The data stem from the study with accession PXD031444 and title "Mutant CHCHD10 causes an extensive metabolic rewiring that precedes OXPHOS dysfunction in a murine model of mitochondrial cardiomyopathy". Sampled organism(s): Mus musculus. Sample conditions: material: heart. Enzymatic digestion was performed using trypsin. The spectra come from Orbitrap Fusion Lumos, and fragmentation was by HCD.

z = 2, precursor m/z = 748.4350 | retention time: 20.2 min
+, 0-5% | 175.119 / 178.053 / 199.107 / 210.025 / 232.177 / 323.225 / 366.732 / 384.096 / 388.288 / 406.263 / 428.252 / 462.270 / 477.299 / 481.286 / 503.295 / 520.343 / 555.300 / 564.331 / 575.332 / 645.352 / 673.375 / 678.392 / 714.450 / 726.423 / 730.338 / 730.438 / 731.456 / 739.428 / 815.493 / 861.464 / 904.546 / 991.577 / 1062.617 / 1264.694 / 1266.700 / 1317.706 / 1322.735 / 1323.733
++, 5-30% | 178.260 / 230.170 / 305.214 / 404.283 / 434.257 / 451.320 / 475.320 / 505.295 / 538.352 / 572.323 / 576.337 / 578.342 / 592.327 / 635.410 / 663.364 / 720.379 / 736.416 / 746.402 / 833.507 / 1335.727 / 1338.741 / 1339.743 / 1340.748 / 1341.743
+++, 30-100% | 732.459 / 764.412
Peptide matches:
#1 (tmtpro)-EASATPPSK(tmtpro) - firm
Mods: a TMTpro tag on the N-terminus and a TMTpro tag on K9; Calculated mass: 1494.8539 Da; Precursor mass error: +1.0 ppm; Intensity explained: 68%; Bond coverage: 8 of 8; Source protein: Nascent polypeptide-associated complex subunit alpha, muscle-specific form (Naca, P70670); Protein positions: 1315-1323; Organism: Mus musculus; Neutral mass: 1494.855 Da
Peak annotations: 732.459 [y4] | 764.412 [b5] | 663.364 [b4] | 434.257 [b1] | 635.410 [y3] | 592.327 [b3] | 451.320 [y1] | 833.507 [y5] | 505.295 [b2] | 746.402 [b5-H2O] | 305.214 [cleaved tag] | 736.416 [a5] | 538.352 [y2] | 645.352 [b4-H2O] | 1062.617 [y8] | 991.577 [y7] | 406.263 [a1] | 739.428 [parent-H2O++] | 366.732 [y4++] | 904.546 [y6] | 714.450 [y4-H2O] | 477.299 [a2] | 861.464 [b6] | 520.343 [y2-H2O] | 815.493 [y5-H2O] | 564.331 [a3] | 199.107 [internal-TP]